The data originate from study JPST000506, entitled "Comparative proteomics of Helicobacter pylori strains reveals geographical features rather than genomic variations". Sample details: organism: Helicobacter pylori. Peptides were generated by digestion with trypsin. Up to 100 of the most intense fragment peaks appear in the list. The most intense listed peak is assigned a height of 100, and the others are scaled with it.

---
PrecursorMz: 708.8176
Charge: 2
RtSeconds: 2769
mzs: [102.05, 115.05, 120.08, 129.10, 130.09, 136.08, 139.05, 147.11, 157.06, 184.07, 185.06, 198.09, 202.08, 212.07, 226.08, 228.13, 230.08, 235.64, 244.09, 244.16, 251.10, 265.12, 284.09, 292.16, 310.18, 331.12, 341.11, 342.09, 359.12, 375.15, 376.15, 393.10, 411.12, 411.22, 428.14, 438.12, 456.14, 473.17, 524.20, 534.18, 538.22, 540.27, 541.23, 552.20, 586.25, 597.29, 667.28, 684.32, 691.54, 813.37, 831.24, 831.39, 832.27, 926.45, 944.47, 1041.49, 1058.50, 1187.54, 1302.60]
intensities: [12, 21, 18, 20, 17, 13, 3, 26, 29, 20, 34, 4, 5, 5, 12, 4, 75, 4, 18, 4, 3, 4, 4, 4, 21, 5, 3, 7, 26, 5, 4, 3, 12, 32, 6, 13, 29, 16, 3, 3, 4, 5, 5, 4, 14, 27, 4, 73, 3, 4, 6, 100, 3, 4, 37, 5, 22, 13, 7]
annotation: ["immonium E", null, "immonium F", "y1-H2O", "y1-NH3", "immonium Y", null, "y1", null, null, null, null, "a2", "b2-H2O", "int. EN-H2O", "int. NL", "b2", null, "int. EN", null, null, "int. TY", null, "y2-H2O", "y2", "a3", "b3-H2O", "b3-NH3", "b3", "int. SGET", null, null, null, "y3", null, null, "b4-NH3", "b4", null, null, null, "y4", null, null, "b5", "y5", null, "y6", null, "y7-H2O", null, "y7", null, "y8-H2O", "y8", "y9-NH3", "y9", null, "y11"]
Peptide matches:
* NN(+0.98)ENLFSGETYK (prob. 60%)
* N(+0.98)NENLFSGETYK (prob. 35%)
The fragments leave the site open.
Neutral mass: 1415.621 Da